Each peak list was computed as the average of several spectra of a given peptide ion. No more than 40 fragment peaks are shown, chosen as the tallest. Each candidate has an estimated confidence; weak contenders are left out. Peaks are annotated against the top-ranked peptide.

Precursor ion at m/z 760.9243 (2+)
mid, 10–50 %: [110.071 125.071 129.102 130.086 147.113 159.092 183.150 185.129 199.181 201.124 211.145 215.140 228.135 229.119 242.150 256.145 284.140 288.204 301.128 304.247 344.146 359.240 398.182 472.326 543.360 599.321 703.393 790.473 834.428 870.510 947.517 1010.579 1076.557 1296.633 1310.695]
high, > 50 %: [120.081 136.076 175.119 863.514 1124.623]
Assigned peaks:
120.081 → immonium F
159.092 → immonium W
175.119 → y1
183.150 → a2
185.129 → internal IA
211.145 → b2
256.145 → internal PW-CO
284.140 → internal PW
301.128 → internal WN
359.240 → y3
398.182 → internal PWN
472.326 → y4
863.514 → y7
1010.579 → y8
1124.623 → y9
1310.695 → y10
Suggested sequence: LPWNFPFFLIAR
Estimated probability: 0.99
Runners-up: none in contention
PTMs: none; Theoretical neutral mass: 1519.8340 Da; Explained intensity: 51%; Bond coverage: 7 of 11; Stretches of unproven order: L1-P2, P6-F8, I10-A11

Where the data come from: Sample from Escherichia coli. Fragmentation type: HCD.